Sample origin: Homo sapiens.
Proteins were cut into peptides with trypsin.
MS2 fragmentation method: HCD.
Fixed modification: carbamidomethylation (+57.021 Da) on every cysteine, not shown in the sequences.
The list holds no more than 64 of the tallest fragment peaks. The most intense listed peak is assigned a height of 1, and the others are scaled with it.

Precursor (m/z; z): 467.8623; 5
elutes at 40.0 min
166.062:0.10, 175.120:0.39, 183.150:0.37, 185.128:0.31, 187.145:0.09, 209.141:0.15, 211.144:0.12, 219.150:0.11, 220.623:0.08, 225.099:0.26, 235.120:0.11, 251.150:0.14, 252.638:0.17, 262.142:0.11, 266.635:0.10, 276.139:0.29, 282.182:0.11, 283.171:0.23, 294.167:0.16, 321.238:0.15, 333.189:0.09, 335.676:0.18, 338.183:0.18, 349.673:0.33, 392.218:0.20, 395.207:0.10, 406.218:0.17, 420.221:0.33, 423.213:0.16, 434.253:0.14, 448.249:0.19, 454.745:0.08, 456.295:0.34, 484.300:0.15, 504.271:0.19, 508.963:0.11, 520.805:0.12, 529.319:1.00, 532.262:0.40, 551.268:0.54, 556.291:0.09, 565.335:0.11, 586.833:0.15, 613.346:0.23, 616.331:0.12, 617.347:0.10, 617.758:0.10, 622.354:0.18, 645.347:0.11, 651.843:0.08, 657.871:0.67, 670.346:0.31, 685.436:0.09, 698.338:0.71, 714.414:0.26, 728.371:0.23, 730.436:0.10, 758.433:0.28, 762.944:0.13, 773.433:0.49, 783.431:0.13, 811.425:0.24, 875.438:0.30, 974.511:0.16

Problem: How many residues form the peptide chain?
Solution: It contains 19 residues.

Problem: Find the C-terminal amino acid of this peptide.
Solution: Arginine (R).

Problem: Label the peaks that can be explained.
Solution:
- y1, 175.120
- int. IP-CO, 183.150
- int. IA, 185.128
- int. IP, 211.144
- b4++, 276.139
- int. PIA, 282.182
- b2, 294.167
- b5++, 349.673
- b6++, 406.218
- b3, 423.213
- b7++, 454.745
- y13+++, 508.963
- y8-NH3++, 520.805
- y8++, 529.319
- b4, 551.268
- y9++, 586.833
- y10-H2O++, 613.346
- y10++, 622.354
- y11++, 657.871
- a5, 670.346
- b5, 698.338
- y12++, 714.414
- y13++, 762.944
- y6, 773.433
- a6, 783.431
- b6, 811.425

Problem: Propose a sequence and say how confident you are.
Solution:
#1 RHEQFIPIAADKRPPKFER | 99%

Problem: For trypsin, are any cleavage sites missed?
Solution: Total missed: 3 (after R1, K12 and K16).